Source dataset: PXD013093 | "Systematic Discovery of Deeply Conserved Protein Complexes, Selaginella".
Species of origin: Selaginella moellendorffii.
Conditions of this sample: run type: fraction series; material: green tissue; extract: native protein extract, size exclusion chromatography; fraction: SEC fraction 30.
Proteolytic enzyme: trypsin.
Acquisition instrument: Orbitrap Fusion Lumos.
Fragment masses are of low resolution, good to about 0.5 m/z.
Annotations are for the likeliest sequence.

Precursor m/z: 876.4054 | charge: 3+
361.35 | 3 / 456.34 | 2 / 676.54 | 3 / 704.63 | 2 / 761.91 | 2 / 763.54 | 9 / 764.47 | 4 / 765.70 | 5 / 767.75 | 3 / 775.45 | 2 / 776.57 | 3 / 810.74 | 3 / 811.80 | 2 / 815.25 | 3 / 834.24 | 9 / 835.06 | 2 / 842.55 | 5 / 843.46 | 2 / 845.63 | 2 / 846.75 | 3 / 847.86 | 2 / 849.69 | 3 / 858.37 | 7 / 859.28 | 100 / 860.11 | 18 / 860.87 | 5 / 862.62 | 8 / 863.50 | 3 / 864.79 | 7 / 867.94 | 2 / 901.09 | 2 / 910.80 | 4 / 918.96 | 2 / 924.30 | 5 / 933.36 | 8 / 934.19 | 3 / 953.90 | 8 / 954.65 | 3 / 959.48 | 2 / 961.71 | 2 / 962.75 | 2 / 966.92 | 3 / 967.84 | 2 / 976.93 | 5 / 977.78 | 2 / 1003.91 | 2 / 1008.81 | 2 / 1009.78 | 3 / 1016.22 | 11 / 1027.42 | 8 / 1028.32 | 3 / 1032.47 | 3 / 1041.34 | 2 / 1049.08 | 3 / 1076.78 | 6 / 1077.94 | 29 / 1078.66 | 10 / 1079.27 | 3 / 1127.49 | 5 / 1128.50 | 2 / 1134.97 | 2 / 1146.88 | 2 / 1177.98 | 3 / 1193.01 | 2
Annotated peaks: y2 (361.35), y5 (676.54), y6 (763.54), y7 (862.62), y8 (961.71), y14^2 (765.70), y15^2 (815.25), y17^2 (953.90), y18^2 (1027.42), y19^2 (1077.94), y21^2 (1177.98), b15^2 (776.57), b16^2 (834.24), b18^2 (933.36), b20^2 (1041.34), b5-H2O (456.34), y6 13C (764.47), y7 13C (863.50), y8 13C (962.75)
Ranked matches:
1. TGDTVTFSW[Trp->Kynurenin]VGSHTADVVSEADWR (0.80)
2. anything else (0.20)
Neutral mass: 2626.194 Da